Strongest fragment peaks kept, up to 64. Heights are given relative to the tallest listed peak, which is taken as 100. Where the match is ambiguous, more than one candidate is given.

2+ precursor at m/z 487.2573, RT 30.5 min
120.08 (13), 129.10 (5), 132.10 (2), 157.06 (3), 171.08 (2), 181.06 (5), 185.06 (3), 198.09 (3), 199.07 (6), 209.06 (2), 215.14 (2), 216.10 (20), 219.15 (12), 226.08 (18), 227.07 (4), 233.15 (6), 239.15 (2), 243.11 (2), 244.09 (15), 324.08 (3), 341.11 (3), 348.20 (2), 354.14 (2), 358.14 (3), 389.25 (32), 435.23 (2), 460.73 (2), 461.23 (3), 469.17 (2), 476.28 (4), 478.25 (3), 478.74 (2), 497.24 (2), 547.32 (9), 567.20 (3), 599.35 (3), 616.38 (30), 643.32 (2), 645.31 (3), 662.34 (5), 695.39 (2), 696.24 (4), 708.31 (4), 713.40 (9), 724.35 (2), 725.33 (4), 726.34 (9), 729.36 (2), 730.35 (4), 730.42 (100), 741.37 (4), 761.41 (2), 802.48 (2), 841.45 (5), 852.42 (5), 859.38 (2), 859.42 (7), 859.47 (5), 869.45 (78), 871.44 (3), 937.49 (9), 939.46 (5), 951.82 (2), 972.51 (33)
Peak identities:
730.42 → y6
389.25 → y3
616.38 → y5
216.10 → a2
226.08 → b2-H2O
244.09 → b2
713.40 → y6-NH3
233.15 → y2
841.45 → y7-H2O
859.47 → y7
741.37 → b6
227.07 → b2-NH3
358.14 → b3
341.11 → b3-NH3
599.35 → y5-NH3
478.25 → prec-H2O++
469.17 → b4-NH3
215.14 → y2-H2O
478.74 → prec-NH3++
724.35 → b6-NH3
243.11 → int(NQ)
132.10 → y1
Sequence: NENQVRTL
Confidence in the match: high
PTMs: none; Elemental formula: C39H68N14O15; Monoisotopic mass: 972.4989 Da; Precursor error: +1.2 ppm; Bond coverage: 6 of 7; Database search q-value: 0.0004; Taxon: Homo sapiens; Measured neutral mass: 972.500 Da

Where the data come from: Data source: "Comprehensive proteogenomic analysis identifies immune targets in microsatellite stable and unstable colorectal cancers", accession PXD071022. Sample organism: Homo sapiens. The sample: material: primary tumor tissue (large intestine); clinical group: colorectal adenocarcinoma; extract: HLA class I peptides (W6/32 immunoprecipitation). The peptides under study were measured in the absence of a protease digestion step. Note that the instrument was Orbitrap Ascend.